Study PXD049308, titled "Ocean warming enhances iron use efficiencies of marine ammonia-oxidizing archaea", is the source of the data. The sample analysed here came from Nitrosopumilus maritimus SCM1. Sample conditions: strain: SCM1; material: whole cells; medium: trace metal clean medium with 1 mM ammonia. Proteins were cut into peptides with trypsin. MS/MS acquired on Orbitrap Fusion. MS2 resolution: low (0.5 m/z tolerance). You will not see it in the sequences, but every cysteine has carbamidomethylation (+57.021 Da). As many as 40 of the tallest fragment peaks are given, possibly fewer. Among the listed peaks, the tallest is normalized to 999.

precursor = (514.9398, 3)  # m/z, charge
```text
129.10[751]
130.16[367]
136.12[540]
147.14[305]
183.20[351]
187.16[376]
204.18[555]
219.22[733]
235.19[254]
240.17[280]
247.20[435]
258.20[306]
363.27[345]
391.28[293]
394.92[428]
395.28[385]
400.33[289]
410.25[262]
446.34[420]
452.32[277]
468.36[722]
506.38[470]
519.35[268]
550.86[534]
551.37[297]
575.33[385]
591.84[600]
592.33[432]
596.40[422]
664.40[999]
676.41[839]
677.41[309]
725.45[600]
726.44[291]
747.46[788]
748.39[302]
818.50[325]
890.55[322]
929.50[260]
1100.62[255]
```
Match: KEPLQEAATELEGK (99%)
Modifications: none | Calculated mass: 1541.7937 Da | Source protein: Short-chain dehydrogenase/reductase SDR (Nmar_1043, A9A3K7) | Protein's organism: Nitrosopumilus maritimus
Labelled peaks: 147.14 = y1, 204.18 = y2, 240.17 = b2-H2O, 258.20 = b2, 363.27 = b6^2, 446.34 = y4, 468.36 = b4, 575.33 = y5, 596.40 = b5, 676.41 = y6, 677.41 = y6 iso1, 725.45 = b6, 726.44 = b6 iso1, 747.46 = y7, 748.39 = y7 iso1, 818.50 = y8, 929.50 = y9-H2O